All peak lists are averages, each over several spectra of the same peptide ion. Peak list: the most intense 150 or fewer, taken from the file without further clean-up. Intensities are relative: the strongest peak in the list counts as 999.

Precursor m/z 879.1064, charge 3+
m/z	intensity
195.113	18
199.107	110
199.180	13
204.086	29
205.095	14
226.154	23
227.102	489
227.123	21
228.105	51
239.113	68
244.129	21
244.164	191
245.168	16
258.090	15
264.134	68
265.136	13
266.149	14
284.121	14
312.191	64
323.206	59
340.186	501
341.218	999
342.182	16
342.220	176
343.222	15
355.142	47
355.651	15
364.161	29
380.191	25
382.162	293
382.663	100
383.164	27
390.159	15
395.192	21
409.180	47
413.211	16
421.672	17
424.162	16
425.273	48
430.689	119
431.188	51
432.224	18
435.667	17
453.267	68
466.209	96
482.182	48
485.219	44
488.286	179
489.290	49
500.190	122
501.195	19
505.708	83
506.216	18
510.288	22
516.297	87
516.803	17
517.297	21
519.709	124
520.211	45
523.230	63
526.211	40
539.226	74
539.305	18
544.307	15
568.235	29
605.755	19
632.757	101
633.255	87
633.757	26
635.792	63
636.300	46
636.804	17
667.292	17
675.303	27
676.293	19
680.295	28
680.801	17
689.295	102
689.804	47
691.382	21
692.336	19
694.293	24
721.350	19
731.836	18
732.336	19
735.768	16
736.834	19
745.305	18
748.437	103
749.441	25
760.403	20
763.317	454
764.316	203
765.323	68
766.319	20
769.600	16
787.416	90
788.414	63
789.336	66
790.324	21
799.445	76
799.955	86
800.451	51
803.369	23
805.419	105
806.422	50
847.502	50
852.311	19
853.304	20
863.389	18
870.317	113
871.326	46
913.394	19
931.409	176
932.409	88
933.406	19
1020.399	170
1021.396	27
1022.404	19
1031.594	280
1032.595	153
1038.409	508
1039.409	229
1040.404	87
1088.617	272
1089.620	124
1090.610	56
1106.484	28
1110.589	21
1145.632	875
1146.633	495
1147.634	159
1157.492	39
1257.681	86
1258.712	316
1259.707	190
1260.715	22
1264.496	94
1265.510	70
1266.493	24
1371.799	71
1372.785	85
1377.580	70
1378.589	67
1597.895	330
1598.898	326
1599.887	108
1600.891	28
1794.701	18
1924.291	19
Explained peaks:
341.22: y3
1145.63: y11
1038.41: b9
340.19: internal PEL
1146.63: y11 13C
227.10: internal PE
1597.90: y15
1598.90: y15 13C
1258.71: y12
1031.59: y9
1088.62: y10
1039.41: b9 13C
244.16: y2
1259.71: y12 13C
488.29: y4
342.22: y3 13C
1020.40: b9-H2O
1147.63: y11 13C2
1032.60: y9 13C
519.71: b9++
1089.62: y10 13C
500.19: b4
870.32: b7
199.11: internal PE-CO
1599.89: y15 13C2
748.44: y6
689.30: b12++
632.76: b11++
1264.50: b11
1040.40: b9 13C2
516.30: y9++
633.26: b11++ 13C
799.96: y15++ 13C
1372.79: y13 13C
799.45: y15++
539.23: internal PP[Oxidation]C[Carbamidomethyl]PA
1371.80: y13
1377.58: b12
1265.51: b11 13C
239.11: b2
453.27: internal PELL
1378.59: b12 13C
323.21: y3-H2O
1090.61: y10 13C2
800.45: y15++ 13C2
228.11: internal PE 13C
847.50: y7
489.29: y4 13C
482.18: b4-H2O
689.80: b12++ 13C
871.33: b7 13C
520.21: b9++ 13C
568.24: b10++
680.30: b12-H2O++
1600.89: y15 13C3
1021.40: b9-H2O 13C
633.76: b11++ 13C2
749.44: y6 13C
1266.49: b11 13C2
226.15: y2-H2O
1260.72: y12 13C2
510.29: internal PELLG
395.19: internal PAPE
517.30: y9++ 13C2
691.38: internal PSVFLF
853.30: b7-H2O 13C
852.31: b7-H2O
1022.40: b9-H2O 13C2
736.83: b13-H2O++
501.20: b4 13C
195.11: internal PP
516.80: y9++ 13C
435.67: b7++
680.80: b12-H2O++ 13C
245.17: y2 13C
342.18: internal FPP
355.65: b6++
258.09: internal C[Carbamidomethyl]P
544.31: internal PSVFL
343.22: y3 13C2
266.15: internal PAP
Top hit: THTC[Carbamidomethyl]PP[Oxidation]C[Carbamidomethyl]PAPELLGGPSVFLFPPK (50%); else THTC[Carbamidomethyl]P[Oxidation]PC[Carbamidomethyl]PAPELLGGPSVFLFPPK (50%)
Too few site-determining ions to place the modification firmly.

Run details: Fragmentation by HCD.